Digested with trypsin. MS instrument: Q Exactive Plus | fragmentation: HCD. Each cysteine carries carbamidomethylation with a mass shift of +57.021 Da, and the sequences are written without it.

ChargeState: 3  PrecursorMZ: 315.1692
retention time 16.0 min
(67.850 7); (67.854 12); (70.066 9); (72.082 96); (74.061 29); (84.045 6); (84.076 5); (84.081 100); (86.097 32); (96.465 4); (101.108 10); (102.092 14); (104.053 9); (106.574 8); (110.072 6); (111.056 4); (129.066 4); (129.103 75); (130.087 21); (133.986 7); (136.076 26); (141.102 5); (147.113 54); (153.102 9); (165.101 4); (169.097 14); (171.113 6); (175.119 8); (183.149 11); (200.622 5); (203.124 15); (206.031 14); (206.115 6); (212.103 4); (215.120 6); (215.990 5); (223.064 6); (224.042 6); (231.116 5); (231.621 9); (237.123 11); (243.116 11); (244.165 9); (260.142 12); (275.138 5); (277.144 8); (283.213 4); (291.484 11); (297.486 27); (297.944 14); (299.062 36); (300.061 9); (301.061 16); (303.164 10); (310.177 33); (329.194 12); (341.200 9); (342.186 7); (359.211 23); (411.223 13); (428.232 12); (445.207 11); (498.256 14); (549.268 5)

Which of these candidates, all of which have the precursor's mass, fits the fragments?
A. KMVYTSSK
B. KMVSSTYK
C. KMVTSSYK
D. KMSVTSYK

B
Ion matches (b and y): 4 for A, 8 for B, 5 for C and 5 for D.

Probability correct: 99%
Marked peaks:
m/z 72.08: V immonium
m/z 74.06: y1(2+)
m/z 84.08: K-NH3 immonium
m/z 101.11: a1
m/z 104.05: M immonium
m/z 129.10: y1-H2O
m/z 130.09: y1-NH3
m/z 136.08: Y immonium
m/z 147.11: y1
m/z 206.12: y3(2+)
m/z 243.12: b2-NH3
m/z 260.14: b2
m/z 310.18: y2
m/z 341.20: b3-H2O
m/z 342.19: b3-NH3
m/z 359.21: b3
m/z 411.22: y3
m/z 428.23: b4-H2O
m/z 498.26: y4